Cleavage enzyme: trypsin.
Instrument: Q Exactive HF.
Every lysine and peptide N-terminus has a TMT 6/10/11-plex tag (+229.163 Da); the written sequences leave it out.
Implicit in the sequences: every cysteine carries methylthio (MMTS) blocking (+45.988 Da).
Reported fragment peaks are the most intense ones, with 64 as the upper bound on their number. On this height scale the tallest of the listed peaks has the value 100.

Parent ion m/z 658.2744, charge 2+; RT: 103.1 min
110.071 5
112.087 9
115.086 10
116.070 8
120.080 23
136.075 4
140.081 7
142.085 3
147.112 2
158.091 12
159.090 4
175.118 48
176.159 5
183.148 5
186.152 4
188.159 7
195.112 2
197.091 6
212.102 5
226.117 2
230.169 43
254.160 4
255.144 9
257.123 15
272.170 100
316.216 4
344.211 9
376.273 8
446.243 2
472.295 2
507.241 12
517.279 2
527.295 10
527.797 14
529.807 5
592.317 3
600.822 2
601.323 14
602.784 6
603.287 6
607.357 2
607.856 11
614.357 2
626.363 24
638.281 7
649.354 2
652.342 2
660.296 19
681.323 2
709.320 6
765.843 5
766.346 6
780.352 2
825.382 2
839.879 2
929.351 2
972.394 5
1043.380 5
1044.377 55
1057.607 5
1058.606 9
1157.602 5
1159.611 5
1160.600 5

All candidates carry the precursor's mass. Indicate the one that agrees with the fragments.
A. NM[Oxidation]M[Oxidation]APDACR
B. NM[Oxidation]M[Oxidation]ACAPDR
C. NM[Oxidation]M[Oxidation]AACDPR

C; NM[Oxidation]M[Oxidation]AACDPR.

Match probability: 99%
Labelled peaks: imm(R-NH3) 112.087, y1-NH3 158.091, y1 175.118, cleaved tag 230.169, y2-H2O 254.160, y2-NH3 255.144, y2 272.170, a1 316.216, b1 344.211, b3 638.281, a4 681.323, b4 709.320, b5 780.352, b6 929.351, b7 1044.377